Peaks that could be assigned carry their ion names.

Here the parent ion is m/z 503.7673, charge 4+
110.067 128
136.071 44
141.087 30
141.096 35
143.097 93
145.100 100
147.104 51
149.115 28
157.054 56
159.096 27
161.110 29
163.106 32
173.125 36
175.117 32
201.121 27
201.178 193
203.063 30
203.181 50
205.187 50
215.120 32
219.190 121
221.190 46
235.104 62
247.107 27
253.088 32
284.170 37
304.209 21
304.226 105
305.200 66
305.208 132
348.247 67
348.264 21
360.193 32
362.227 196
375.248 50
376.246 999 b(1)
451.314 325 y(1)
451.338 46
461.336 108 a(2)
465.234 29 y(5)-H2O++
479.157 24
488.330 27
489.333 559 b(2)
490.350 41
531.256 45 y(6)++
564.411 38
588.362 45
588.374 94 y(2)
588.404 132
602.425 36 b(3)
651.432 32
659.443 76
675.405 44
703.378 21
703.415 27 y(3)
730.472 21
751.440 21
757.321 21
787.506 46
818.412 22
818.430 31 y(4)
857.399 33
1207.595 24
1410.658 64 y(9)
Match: [iTRAQ8plex]-AIISDFNEDDHK[iTRAQ8plex] [confident]
Molecular formula: C74[13C]14H138N22[15N]2O29 | Calculated mass: 2011.0472 Da | Explained intensity: 45% | Cleavages seen: 8 of 11 | Neutral mass: 2011.040 Da
Likely also present: [iTRAQ8plex]-ALVAAGASIK[iTRAQ8plex]/3 at m/z 503.66, with 588.404 = b(3), 651.432 = y(3), 659.443 = b(4), 730.472 = b(5)

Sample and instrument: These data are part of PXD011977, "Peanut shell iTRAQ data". The sample under study is from Arachis hypogaea. The sample: run type: fraction series; material: shell; extract: high-pH reversed-phase peptide fraction; itraq channels: mixed treatment conditions. Peptides were generated by digestion with trypsin. Analysis was carried out on TripleTOF 5600.